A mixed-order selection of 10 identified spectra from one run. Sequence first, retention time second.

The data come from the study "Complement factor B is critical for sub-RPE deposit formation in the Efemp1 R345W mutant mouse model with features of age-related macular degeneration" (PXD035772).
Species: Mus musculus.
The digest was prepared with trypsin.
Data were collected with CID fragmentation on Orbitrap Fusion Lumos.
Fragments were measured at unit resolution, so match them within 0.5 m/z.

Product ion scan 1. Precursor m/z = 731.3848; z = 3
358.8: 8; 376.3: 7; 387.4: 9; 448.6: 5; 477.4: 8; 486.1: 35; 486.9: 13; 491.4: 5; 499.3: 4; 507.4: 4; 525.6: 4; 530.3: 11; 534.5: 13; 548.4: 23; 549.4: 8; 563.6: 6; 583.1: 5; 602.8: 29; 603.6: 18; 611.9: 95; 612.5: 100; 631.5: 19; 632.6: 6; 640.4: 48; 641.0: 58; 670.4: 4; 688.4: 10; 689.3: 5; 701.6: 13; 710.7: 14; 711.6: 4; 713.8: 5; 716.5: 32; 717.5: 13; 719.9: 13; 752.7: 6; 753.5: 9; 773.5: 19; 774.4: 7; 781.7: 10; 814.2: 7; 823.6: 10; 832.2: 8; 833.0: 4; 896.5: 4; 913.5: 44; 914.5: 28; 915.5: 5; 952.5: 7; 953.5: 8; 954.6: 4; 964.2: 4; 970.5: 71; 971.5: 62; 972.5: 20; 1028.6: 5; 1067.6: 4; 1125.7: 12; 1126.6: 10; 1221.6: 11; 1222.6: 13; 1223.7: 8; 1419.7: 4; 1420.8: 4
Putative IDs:
  [+229.1629]-NGETGPQGPPGPTGPAGDK[+229.1629] (confidence 99%)
Ion assignments:
358.8  y5(2+)
376.3  y1
387.4  y6(2+)
491.4  y2
530.3  b3
534.5  b9(2+)
548.4  y3
549.4  y3 isotope
563.6  y10(2+)
631.5  y12-H2O(2+) or b4
640.4  y12(2+)
670.4  b5-H2O
688.4  b5
689.3  b5 isotope
701.6  b13-H2O(2+)
710.7  b13(2+)
716.5  y5
717.5  y5 isotope
773.5  y6
774.4  y6 isotope
781.7  y15(2+)
832.2  y16(2+)
913.5  b7
914.5  b7 isotope
952.5  b8-H2O
970.5  b8
1028.6  y9
1067.6  b9
1125.7  y10
1221.6  b11
1222.6  y11
1223.7  y11 isotope
1419.7  b13
1420.8  b13 isotope
Retention time: 60.3 min

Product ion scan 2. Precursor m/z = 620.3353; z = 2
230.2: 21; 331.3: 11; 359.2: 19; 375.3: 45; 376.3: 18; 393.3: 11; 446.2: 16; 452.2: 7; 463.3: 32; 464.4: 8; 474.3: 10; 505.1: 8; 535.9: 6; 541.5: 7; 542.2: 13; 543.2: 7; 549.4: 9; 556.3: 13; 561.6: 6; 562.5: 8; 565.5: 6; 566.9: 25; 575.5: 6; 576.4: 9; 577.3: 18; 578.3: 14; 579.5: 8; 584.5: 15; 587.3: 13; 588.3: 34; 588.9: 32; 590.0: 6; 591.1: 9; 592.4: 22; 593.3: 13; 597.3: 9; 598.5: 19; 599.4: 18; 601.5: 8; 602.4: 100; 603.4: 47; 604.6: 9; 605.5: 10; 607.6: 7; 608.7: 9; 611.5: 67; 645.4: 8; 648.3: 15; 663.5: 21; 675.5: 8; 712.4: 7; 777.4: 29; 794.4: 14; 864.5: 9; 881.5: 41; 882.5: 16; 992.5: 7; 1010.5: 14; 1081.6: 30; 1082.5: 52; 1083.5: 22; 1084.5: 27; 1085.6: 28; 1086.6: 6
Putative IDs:
  [+229.1629]-ESMAESK[+229.1629] (confidence 99%)
Ion assignments:
331.3  a1
359.2  b1
376.3  y1
446.2  b2
463.3  y2
464.4  y2 isotope
549.4  a3
575.5  y3-NH3
577.3  b3
592.4  y3
611.5  parent-H2O(2+)
645.4  y4-H2O
648.3  b4
663.5  y4
777.4  b5
794.4  y5
864.5  b6 or y6-NH3
881.5  y6
882.5  y6 isotope
Retention time: 33.9 min

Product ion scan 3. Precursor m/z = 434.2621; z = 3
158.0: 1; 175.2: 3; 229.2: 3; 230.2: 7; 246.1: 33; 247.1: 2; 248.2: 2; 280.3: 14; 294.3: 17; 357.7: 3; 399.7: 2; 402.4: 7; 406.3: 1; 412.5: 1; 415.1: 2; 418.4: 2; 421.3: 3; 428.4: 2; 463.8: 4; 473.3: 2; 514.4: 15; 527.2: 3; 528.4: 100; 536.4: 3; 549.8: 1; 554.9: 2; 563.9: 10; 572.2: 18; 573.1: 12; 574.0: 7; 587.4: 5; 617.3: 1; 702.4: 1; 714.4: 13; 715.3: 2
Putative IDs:
  [+229.1629]-K[+229.1629]PGGAGEAR (confidence 99%)
Ion assignments:
175.2  y1
229.2  y2-NH3
246.1  y2
294.3  b1(2+)
357.7  y8(2+)
428.4  parent-H2O(3+)
463.8  b6(2+)
528.4  b7(2+)
563.9  b8(2+)
587.4  b1
617.3  y7
714.4  y8
715.3  y8 isotope
Retention time: 13.8 min

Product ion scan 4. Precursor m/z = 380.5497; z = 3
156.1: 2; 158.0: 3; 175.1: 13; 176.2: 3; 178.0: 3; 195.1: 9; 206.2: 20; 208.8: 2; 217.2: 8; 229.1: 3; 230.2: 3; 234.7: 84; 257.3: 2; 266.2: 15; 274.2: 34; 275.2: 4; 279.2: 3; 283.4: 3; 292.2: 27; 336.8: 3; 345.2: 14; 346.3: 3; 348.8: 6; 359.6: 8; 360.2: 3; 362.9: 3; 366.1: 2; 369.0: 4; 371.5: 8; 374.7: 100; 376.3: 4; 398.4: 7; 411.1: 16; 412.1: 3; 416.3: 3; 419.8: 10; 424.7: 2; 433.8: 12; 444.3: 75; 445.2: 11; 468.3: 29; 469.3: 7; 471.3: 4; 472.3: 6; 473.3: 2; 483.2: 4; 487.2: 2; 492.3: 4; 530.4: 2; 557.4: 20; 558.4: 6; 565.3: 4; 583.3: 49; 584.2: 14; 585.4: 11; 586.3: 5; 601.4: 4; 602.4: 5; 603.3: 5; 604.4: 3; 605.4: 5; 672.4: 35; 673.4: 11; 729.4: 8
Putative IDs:
  [+229.1629]-DVLDGHVR (confidence 99%)
Ion assignments:
175.1  y1
195.1  y5(3+)
206.2  y3(2+)
234.7  y4(2+)
274.2  y2
292.2  y5(2+)
345.2  b1
348.8  y6(2+)
374.7  parent-H2O(3+)
398.4  y7(2+)
411.1  y3
412.1  y3 isotope
416.3  a2
433.8  b6(2+)
444.3  b2
445.2  b2 isotope
468.3  y4
469.3  y4 isotope
557.4  b3
558.4  b3 isotope
583.3  y5
584.2  y5 isotope
672.4  b4
673.4  b4 isotope
729.4  b5
Retention time: 43.8 min

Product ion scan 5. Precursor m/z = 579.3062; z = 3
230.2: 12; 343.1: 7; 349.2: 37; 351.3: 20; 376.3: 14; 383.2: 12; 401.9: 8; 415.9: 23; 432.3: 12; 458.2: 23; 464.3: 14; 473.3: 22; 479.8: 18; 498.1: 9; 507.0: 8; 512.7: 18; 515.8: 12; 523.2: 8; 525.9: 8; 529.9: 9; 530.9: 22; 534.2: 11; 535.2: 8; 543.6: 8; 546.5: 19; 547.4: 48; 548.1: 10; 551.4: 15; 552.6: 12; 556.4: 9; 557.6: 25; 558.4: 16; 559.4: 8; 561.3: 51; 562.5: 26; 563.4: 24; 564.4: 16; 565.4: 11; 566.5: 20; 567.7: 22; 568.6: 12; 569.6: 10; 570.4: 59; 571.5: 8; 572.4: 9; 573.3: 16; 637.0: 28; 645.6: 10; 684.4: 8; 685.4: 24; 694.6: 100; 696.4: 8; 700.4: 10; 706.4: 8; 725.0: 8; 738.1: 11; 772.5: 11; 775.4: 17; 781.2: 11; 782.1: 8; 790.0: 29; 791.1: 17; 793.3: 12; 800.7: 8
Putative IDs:
  [+229.1629]-ISRDELSLEDSSR (confidence 99%)
Ion assignments:
343.1  b1
349.2  y3
351.3  b4(2+)
415.9  b5(2+)
464.3  y4
515.8  b7(2+)
572.4  b8(2+)
637.0  b9(2+)
694.6  b10(2+)
706.4  y6
738.1  b11(2+)
793.3  y7
Retention time: 82.2 min

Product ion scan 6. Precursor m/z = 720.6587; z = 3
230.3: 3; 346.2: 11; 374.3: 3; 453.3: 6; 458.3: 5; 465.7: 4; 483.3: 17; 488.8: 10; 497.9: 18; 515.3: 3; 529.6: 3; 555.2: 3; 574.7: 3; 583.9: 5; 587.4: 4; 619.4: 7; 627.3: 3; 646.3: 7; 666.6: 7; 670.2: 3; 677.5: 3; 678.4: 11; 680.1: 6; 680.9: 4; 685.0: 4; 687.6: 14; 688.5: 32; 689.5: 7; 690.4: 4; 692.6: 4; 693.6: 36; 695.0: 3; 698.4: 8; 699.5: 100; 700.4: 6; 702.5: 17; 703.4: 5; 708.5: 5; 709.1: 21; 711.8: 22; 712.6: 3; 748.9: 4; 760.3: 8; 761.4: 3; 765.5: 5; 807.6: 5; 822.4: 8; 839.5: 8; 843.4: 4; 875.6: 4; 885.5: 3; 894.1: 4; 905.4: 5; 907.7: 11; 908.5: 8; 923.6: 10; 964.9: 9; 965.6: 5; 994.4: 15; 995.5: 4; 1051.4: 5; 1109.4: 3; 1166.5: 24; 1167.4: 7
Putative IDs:
  [+229.1629]-VEGYSGTAGDSM[+15.9949]NYHNGR (confidence 99%)
Ion assignments:
346.2  y3
458.3  b2
483.3  y4
497.9  y8(2+) or b8(2+)
515.3  b3
555.2  y9(2+)
619.4  y11(2+)
627.3  b11(2+)
646.3  y5
678.4  b4
698.4  y13(2+)
760.3  y6
761.4  y6 isotope
765.5  b5
822.4  b6
839.5  b14(2+)
905.4  b7-H2O
923.6  b7
964.9  b16(2+)
994.4  y8
995.5  y8 isotope
1051.4  b9
1109.4  y9
1166.5  y10
1167.4  y10 isotope
Retention time: 34.2 min

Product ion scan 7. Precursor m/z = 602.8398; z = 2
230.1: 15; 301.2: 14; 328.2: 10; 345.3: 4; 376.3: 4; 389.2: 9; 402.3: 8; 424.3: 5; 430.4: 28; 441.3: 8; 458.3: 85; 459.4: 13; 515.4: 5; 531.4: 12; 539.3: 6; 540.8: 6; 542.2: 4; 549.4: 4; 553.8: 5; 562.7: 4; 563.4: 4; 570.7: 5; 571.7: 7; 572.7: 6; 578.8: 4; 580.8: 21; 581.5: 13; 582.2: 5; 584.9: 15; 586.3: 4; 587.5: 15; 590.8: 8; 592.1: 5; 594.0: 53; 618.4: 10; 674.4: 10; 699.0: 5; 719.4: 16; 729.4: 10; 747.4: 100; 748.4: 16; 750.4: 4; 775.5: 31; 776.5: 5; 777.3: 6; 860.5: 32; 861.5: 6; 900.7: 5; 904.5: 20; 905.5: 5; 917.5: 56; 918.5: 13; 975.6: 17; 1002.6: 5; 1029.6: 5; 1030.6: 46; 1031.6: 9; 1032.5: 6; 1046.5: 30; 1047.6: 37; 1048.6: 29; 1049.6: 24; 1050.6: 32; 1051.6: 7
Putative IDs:
  [+229.1629]-AETSELGLR (confidence 99%)
Ion assignments:
230.1  y4(2+)
301.2  b1
328.2  y3-NH3
345.3  y3
402.3  a2
430.4  b2
441.3  y4-NH3
458.3  y4
459.4  y4 isotope
531.4  b3
587.5  y5
594.0  parent-H2O(2+)
618.4  b4
674.4  y6
719.4  a5
729.4  b5-H2O
747.4  b5
748.4  b5 isotope
775.5  y7
776.5  y7 isotope
860.5  b6
861.5  b6 isotope
904.5  y8
905.5  y8 isotope
917.5  b7
918.5  b7 isotope
1002.6  a8
1030.6  b8
1031.6  b8 isotope
Retention time: 69.7 min

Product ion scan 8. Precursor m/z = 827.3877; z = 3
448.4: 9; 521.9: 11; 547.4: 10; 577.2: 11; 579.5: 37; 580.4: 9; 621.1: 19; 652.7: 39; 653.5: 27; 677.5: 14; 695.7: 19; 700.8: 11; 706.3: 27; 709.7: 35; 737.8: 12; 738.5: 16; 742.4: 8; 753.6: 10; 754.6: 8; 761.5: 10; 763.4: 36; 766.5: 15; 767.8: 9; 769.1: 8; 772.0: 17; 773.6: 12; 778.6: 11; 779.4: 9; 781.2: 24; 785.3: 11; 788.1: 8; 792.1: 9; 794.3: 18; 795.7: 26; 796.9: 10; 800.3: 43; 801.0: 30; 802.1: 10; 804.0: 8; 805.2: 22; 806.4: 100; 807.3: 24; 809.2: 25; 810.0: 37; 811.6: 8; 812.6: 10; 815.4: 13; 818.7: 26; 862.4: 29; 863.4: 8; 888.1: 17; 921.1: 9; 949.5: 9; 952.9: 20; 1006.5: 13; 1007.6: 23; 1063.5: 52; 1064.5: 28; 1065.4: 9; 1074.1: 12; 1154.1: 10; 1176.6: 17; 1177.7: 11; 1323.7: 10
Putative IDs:
  [+229.1629]-TAIHTAAM[+15.9949]DM[+15.9949]LGGSGVENQC[+57.0215]R (confidence 99%)
Ion assignments:
448.4  b7(2+)
521.9  b8(2+)
577.2  y4
579.5  b9(2+)
652.7  b10(2+)
706.3  y5
709.7  b11(2+)
737.8  b12(2+)
753.6  b5
766.5  b13(2+)
801.0  b14-H2O(2+)
810.0  b14(2+)
862.4  y7
863.4  y7 isotope
888.1  b16(2+)
949.5  y8
1006.5  y9
1063.5  y10
1064.5  y10 isotope
1176.6  y11
1177.7  y11 isotope
1323.7  y12
Retention time: 61.0 min

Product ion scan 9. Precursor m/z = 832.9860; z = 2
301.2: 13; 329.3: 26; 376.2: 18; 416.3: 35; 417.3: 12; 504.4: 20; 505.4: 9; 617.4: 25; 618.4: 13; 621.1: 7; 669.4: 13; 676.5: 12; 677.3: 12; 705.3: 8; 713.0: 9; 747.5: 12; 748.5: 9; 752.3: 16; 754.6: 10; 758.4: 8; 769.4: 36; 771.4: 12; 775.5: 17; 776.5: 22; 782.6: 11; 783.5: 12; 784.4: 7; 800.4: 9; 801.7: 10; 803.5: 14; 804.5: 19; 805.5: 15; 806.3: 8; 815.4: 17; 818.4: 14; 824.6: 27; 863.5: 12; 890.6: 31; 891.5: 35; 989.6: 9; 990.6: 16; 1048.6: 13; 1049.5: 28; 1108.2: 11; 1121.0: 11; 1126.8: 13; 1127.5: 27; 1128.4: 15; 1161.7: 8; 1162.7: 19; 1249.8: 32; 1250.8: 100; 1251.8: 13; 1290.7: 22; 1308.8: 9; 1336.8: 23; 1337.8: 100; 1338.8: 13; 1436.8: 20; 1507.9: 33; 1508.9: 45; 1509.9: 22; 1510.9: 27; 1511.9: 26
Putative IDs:
  [+229.1629]-VSPYVSGEIQK[+229.1629] (confidence 99%)
Ion assignments:
301.2  a1
329.3  b1
376.2  y1
416.3  b2
417.3  b2 isotope
504.4  y2
617.4  y3
618.4  y3 isotope
676.5  b4
758.4  b5-NH3
775.5  b5
803.5  y5
890.6  y6
891.5  a7
989.6  y7
1048.6  b8
1161.7  b9
1249.8  y9
1336.8  y10
Retention time: 112.6 min

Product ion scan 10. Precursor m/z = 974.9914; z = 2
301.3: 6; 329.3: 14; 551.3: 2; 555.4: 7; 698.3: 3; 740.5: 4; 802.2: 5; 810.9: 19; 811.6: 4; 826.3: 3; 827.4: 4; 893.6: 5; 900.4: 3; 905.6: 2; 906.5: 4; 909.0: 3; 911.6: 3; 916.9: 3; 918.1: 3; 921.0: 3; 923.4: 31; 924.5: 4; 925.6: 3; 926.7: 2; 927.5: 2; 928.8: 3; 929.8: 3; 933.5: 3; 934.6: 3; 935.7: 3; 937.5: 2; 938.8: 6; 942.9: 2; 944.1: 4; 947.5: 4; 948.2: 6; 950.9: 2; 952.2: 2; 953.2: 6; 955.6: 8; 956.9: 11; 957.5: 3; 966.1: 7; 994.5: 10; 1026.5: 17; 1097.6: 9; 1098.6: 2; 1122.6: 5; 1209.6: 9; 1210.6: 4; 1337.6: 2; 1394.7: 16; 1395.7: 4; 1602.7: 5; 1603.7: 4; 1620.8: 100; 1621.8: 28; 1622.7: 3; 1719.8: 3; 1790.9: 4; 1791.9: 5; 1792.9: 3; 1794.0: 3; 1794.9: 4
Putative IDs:
  [+229.1629]-VPEGQSQAPSSTSTSTR (confidence 99%)
Ion assignments:
301.3  a1
329.3  b1
551.3  y5
555.4  b3
740.5  b5
810.9  y16(2+)
826.3  y8
827.4  b6
905.6  y9-H2O
906.5  y9-NH3
923.4  y9
924.5  y9 isotope
937.5  b7-H2O
955.6  b7
966.1  parent-H2O(2+)
994.5  y10
1026.5  b8
1122.6  y11
1209.6  y12
1337.6  y13
1394.7  y14
1395.7  y14 isotope
1602.7  y16-H2O
1620.8  y16
1621.8  y16 isotope
Retention time: 29.5 min